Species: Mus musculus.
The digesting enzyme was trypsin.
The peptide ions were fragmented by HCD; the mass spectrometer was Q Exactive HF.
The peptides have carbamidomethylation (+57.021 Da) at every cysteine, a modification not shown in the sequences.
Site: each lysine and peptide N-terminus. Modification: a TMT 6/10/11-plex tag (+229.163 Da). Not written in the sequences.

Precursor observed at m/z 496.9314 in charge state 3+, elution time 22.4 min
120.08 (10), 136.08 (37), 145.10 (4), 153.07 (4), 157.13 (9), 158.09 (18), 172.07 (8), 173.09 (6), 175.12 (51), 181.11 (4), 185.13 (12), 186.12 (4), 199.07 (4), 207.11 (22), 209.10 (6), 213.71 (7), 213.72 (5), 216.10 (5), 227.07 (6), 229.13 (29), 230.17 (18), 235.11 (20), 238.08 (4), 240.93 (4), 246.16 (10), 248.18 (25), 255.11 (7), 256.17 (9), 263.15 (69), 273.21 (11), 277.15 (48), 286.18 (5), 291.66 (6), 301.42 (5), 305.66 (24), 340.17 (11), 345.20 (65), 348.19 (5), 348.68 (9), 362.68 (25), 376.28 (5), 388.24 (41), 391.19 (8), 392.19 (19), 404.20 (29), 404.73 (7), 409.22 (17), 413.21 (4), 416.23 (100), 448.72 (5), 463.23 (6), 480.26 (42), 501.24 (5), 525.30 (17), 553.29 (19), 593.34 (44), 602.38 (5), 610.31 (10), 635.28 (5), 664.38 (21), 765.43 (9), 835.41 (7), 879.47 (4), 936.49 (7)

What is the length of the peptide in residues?
It contains 12 residues.

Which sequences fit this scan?
  DAHGNTALAYAR [confident, 99%]

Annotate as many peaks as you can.
136.08 imm. Y
145.10 int TA-28
157.13 int AL-28
158.09 y1-17
172.07 int GN
173.09 int TA
175.12 y1
181.11 int AH-28
185.13 int AL
207.11 int AY-28
209.10 int AH
216.10 int NT
229.13 y2-17
230.17 cleaved tag
235.11 int AY
246.16 y2
256.17 int ALA
277.15 b3^2+
286.18 int TAL
305.66 b4^2+
345.20 b1
348.19 int LAY
362.68 b5^2+
388.24 a2
392.19 y3-17
404.20 b6-18^2+
409.22 y3
413.21 b6^2+
416.23 b2
448.72 b7^2+
463.23 y4-17
480.26 y4
525.30 a3
553.29 b3
593.34 y5
610.31 b4
664.38 y6
765.43 y7
879.47 y8
936.49 y9

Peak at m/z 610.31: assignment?
The ion b4 accounts for m/z 610.31: the first 4 residues (DAHG), charge 1+.

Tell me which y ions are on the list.
y1, y2, y3, y4, y5, y6, y7, y8 and y9.

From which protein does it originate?
Arf-GAP with GTPase, ANK repeat and PH domain-containing protein 1 (Agap1, Q8BXK8), residues 799 to 810.